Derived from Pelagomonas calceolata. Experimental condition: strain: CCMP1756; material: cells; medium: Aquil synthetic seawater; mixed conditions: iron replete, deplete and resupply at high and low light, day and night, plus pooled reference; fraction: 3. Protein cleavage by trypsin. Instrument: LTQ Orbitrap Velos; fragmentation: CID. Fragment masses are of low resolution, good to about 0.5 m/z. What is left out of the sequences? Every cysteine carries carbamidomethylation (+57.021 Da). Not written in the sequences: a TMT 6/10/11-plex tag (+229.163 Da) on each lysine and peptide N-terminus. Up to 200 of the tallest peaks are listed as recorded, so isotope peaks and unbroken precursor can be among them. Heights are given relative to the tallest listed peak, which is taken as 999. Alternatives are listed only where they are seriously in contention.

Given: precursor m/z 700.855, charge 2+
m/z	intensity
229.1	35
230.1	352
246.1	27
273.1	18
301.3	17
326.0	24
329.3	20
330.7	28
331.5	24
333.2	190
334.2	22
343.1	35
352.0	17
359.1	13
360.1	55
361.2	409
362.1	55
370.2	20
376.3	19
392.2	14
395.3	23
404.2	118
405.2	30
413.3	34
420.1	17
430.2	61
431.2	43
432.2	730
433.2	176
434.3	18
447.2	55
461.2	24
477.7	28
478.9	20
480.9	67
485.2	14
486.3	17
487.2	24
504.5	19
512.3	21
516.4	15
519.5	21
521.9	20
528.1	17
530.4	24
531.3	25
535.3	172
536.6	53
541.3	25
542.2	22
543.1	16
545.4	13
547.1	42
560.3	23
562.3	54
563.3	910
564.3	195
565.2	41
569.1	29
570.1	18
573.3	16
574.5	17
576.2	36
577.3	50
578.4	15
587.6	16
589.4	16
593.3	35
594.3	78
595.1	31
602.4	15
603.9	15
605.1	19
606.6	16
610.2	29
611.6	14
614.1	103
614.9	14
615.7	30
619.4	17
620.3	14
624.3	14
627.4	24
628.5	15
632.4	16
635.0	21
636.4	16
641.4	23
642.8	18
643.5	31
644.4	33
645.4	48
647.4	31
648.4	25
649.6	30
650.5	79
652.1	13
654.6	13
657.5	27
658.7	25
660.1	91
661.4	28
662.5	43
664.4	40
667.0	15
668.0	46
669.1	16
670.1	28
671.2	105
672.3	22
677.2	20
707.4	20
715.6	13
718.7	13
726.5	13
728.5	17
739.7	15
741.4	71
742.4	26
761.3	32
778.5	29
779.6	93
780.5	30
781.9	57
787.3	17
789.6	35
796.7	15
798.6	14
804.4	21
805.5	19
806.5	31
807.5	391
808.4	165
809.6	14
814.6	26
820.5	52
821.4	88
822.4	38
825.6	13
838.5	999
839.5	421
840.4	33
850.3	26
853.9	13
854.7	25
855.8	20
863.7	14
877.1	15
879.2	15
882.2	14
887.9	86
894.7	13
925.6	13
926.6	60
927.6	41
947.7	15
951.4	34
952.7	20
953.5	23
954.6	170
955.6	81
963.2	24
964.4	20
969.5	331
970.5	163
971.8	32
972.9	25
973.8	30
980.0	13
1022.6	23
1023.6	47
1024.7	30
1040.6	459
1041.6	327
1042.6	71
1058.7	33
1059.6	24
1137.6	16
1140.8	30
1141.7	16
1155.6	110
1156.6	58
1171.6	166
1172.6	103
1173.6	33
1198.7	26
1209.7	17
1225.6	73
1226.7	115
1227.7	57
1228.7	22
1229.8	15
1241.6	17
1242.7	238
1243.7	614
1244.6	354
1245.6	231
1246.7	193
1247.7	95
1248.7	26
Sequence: MAMPFFSNAR
Probability correct: 99%
Matched intensity: 50% | Cleavages seen: 8 of 9 | Precursor neutral mass: 1399.695 Da | Stretches of unproven order: S7-N8
Interpreted peaks:
mz,ion
838.5,y7
563.3,b3
432.2,b2
1040.6,y9
839.5,y7 13C
361.2,b1
807.5,b5
969.5,y8
564.3,b3 13C
333.2,a1
433.2,b2 13C
535.3,a3
954.6,b6
808.4,b5 13C
970.5,y8 13C
404.2,a2
1226.7,b9
1155.6,b8
821.4,y7-NH3
955.6,b6 13C
594.3,y5
741.4,y6
1156.6,b8 13C
1227.7,b9 13C
447.2,y4
362.1,b1 13C
820.5,y7-H2O
577.3,y5-NH3
822.4,y7-NH3 13C
742.4,y6 13C
1022.6,y9-H2O
578.4,y5-NH3 13C